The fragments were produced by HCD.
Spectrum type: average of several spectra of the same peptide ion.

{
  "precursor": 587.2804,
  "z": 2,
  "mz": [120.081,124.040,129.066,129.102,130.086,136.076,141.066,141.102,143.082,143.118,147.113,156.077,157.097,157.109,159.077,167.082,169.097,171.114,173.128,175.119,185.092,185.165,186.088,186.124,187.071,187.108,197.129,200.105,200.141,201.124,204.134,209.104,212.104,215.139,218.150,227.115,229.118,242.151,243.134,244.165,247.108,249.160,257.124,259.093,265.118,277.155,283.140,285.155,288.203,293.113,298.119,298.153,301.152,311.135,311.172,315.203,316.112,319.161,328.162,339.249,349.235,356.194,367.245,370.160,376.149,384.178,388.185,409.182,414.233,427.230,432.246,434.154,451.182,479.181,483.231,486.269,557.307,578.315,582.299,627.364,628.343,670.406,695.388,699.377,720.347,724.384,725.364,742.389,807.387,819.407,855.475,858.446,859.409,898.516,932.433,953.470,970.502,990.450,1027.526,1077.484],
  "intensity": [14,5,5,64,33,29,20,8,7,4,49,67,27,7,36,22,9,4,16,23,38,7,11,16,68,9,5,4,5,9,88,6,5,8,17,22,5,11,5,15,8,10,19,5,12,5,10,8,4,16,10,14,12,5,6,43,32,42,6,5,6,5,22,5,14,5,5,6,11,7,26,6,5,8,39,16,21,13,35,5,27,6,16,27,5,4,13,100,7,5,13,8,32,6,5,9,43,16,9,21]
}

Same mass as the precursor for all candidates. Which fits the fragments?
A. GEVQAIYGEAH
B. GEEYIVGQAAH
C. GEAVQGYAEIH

Result: B, GEEYIVGQAAH.

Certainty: 0.99
Assignments: 187.071 -> b2, 156.077 -> y1, 483.231 -> y5, 159.077 -> a2, 582.299 -> y6, 316.112 -> b3, 136.076 -> Y immonium, 227.115 -> y2, 257.124 -> internal GQA, 695.388 -> y7, 298.153 -> y3, 283.140 -> y6-NH3²⁺, 479.181 -> b4, 285.155 -> internal VGQ, 858.446 -> y8, 328.162 -> internal GQAA, 209.104 -> y2-H2O, 409.182 -> y4-NH3, 451.182 -> a4, 356.194 -> internal VGQA